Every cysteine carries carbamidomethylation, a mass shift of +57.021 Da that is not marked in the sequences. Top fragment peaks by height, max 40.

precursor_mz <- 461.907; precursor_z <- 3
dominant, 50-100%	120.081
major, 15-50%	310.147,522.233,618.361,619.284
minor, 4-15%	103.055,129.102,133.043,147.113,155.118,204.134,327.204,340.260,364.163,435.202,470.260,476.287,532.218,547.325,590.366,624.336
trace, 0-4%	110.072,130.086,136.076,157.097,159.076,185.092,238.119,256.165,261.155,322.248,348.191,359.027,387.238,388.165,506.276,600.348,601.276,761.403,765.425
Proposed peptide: KYLAAAFPSACGK, probability 99%
Modifications: only the fixed ones | Formula: C63H98N16O17S | Matched intensity: 83% | From protein: Phosphoenolpyruvate carboxykinase, cytosolic [GTP] (PCK1, P35558) | Measured neutral mass: 1382.699 Da | Order not shown by the fragments: K1-A4
Annotated peaks:
120.081 F immonium
129.102 y(1)-H2O+
130.086 y(1)-NH3+
133.043 C(cam) immonium
136.076 Y immonium
147.113 y(1)+
157.097 PS-CO internal
159.076 SA internal
185.092 PS internal
204.134 y(2)+
256.165 LAA internal
310.147 y(6)++
327.204 LAAA internal
348.191 YLA internal
364.163 y(3)+
387.238 b(3)-H2O+
435.202 y(4)+
476.287 b(4)+
522.233 y(5)+
547.325 b(5)+
590.366 a(6)+
600.348 b(6)-H2O+
601.276 y(6)-H2O+
618.361 b(6)+
619.284 y(6)+
765.425 b(7)+

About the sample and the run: Taxon: Homo sapiens. Sample conditions: method: Q Exactive, LC-MS/MS. Proteolysis: trypsin. The technique used to fragment the peptides was HCD.